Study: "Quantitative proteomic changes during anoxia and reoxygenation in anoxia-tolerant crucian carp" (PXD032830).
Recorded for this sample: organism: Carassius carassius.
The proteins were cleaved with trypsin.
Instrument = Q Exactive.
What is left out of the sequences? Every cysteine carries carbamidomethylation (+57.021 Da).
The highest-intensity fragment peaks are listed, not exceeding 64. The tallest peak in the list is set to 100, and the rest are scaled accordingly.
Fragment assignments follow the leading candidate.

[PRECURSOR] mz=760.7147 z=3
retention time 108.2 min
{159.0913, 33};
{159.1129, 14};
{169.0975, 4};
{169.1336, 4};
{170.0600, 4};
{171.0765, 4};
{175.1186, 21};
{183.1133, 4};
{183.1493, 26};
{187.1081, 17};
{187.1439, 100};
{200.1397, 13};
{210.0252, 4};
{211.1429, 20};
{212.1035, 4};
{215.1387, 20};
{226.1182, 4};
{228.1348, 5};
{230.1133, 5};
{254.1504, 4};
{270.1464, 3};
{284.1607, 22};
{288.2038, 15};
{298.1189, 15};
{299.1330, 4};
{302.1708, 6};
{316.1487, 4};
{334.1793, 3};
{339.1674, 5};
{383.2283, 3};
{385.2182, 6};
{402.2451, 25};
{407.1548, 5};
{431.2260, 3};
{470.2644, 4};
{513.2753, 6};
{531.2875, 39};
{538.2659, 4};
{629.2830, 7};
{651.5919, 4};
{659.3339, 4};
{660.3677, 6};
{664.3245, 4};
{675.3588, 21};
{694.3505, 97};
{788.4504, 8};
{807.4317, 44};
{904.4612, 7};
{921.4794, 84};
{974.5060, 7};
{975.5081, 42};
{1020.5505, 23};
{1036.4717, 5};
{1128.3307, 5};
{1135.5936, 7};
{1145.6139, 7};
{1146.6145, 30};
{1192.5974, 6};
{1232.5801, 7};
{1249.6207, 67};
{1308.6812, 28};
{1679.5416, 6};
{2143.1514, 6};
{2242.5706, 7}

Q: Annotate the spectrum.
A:
175.1186 y1 +R
288.2038 y2 +L
402.2451 y3 +N
531.2875 y4 +E
694.3505 y5 +Y
807.4317 y6 +L
921.4794 y7 +N
1020.5505 y8 +V
1192.5974 y10 +GD
1249.6207 y11 +G
215.1387 b2 +TI
302.1708 b3 +S
385.2182 y3-NH3
513.2753 y4-H2O
339.1674 y5-NH3++
904.4612 y7-NH3
1232.5801 y11-NH3
284.1607 b3-H2O
383.2283 b4-H2O
470.2644 b5-H2O
187.1439 a2
159.1129 int. SV-CO
169.0975 int. SV-H2O
187.1081 int. SV
200.1397 int. NL-CO
212.1035 int. TQ-H2O
228.1348 int. NL
230.1133 int. TQ
407.1548 int. YEN
159.0913 W immonium

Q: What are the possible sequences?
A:
1) TISVSTQWQGGDVNLYENLR | 99%